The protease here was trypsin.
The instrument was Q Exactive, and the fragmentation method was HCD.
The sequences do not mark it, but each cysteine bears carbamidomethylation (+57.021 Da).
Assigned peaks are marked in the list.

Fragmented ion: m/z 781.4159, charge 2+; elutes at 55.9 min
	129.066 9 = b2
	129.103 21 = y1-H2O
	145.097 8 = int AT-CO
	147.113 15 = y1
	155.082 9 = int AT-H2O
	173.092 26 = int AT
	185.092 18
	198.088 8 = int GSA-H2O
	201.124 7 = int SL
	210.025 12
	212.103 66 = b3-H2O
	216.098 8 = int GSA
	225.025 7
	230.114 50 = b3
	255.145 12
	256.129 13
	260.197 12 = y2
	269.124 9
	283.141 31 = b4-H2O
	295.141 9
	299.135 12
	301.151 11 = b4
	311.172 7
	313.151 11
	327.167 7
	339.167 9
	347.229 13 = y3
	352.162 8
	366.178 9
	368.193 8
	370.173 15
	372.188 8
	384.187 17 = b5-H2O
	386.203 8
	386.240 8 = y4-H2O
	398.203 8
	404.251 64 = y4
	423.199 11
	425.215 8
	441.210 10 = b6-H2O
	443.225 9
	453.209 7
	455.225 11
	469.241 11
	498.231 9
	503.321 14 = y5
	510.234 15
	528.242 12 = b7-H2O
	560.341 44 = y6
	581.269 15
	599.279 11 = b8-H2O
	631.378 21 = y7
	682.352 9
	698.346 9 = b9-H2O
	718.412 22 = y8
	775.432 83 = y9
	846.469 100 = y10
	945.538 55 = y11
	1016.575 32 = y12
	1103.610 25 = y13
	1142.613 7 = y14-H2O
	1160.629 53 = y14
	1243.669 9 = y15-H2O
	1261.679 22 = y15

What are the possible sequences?
GATATGSAVAGSAGVGSLK
Conf.: confident